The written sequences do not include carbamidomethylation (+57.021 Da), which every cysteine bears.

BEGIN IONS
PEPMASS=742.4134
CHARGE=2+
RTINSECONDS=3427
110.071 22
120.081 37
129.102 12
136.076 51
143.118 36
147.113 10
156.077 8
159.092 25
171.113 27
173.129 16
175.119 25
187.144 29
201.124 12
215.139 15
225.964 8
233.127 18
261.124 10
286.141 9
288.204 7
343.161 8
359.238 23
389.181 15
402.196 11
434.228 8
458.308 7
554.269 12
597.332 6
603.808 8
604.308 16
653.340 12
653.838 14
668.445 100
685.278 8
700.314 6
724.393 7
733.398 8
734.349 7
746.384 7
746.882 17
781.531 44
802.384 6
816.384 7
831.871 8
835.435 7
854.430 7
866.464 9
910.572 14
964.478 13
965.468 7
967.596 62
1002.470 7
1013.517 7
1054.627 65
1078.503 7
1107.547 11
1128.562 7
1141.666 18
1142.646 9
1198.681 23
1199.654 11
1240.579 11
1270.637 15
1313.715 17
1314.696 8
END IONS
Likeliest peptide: GLDGSSGELPLVAIR - 0.99
Mods: none | Chemical formula: C64H110N18O22 | Theoretical neutral mass: 1482.8042 Da | Matched intensity: 47% | Precursor neutral mass: 1482.812 Da | Termini: one end was not made by the enzyme | Order not shown by the fragments: G1-L2, P10-L11
Peak annotations:
y(1): 175.119
y(2): 288.204
y(3): 359.238
y(4): 458.308
y(6): 668.445
y(7): 781.531
y(8): 910.572
y(9): 967.596
y(10): 1054.627
y(11): 1141.666
y(12): 1198.681
y(13): 1313.715
b(2): 171.113
b(3): 286.141
b(4): 343.161
b(9): 816.384
b(8)-H2O: 685.278
a(2): 143.118
precursor-H2O^2: 733.398

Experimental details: The analysed material came from Scophthalmus maximus. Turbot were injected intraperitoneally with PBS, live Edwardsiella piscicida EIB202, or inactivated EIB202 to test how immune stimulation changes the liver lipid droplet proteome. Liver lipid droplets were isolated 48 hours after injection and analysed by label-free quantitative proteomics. Conditions of this sample: material: liver lipid droplets; time: 48 hours post-injection; treatment: PBS injection (control). The digestion used trypsin. Spectra were acquired by HCD fragmentation; the instrument was Q Exactive HF.